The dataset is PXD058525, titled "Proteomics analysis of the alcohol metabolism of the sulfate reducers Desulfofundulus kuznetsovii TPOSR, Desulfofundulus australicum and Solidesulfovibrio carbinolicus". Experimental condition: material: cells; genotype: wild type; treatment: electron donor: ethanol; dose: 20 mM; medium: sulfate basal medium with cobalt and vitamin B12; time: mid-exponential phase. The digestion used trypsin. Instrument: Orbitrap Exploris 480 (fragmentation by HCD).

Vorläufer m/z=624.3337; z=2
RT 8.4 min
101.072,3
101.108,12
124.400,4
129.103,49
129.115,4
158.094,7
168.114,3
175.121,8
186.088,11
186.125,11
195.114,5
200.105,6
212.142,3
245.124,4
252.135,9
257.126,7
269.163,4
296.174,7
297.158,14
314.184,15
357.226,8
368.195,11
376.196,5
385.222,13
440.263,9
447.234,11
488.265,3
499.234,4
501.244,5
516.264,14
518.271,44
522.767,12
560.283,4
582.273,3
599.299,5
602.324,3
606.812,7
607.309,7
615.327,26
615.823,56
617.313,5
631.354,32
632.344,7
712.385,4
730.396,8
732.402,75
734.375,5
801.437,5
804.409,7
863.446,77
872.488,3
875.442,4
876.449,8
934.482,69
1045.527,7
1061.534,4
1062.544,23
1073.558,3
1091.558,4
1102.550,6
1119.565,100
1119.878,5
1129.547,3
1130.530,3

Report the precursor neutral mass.
By the relation M = (m/z − 1.00728) × 2, M is 1246.653 Da.

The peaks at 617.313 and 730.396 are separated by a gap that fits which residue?
The step is 113.083; leucine or isoleucine (L/I) has residue mass 113.084 and matches it.

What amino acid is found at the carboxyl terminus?
R (arginine).

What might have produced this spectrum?
KGQAMTIAANSR
How sure: 99%
Not ruled out: n/a

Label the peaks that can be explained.
175.12 is y1; 376.20 is y3; 447.23 is y4; 518.27 is y5; 631.35 is y6; 732.40 is y7; 863.45 is y8; 934.48 is y9; 1062.54 is y10; 1119.57 is y11; 560.28 is y11++; 186.13 is b2; 314.18 is b3; 385.22 is b4; 516.26 is b5; 617.31 is b6; 730.40 is b7; 801.44 is b8; 158.09 is y1-NH3; 245.12 is y2-NH3; 501.24 is y5-NH3; 522.77 is y10-H2O++; 168.11 is b2-H2O; 296.17 is b3-H2O; 297.16 is b3-NH3; 368.20 is b4-NH3; 499.23 is b5-NH3; 599.30 is b6-H2O; 712.39 is b7-H2O; 101.11 is a1; 357.23 is a4; 488.27 is a5; 615.33 is prec-H2O++; 615.82 is prec-NH3++; 186.09 is int. GQ; 200.11 is int. QA; 257.13 is int. GQA; 101.07 is immonium Q; 129.12 is immonium R

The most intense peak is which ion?
The ion y11 gives the peak at m/z 1119.565; it corresponds to the last 11 residues (GQAMTIAANSR), charge 1+.